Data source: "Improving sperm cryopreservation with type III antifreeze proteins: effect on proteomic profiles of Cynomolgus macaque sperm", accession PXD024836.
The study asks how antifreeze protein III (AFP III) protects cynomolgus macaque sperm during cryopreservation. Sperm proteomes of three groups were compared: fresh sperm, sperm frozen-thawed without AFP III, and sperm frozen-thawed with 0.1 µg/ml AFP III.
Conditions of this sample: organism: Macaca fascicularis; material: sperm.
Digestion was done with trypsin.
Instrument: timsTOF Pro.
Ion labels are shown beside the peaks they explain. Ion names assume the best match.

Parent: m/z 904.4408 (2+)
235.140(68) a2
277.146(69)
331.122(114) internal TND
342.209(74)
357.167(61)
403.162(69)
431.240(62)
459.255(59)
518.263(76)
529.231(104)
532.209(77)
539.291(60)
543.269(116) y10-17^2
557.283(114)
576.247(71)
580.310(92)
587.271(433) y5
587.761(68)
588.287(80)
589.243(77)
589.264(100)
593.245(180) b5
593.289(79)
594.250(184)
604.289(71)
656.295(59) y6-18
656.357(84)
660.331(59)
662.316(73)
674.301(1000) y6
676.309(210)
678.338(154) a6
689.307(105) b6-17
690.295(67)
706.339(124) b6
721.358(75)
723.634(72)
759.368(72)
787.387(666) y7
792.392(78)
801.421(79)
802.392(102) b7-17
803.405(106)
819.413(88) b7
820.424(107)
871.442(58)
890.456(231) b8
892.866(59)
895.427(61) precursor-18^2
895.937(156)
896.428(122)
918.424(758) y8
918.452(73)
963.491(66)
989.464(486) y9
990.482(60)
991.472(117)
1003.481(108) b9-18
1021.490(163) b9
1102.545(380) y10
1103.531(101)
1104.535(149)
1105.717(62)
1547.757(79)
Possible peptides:
- VYTNDILAMLSPEGER, probability 0.90
Modified residues: none
Elemental formula: C78H126N20O27S
Calculated mass: 1806.8822 Da
Precursor error: -8.4 ppm
Stretches of unproven order: V1-D5, P12-R16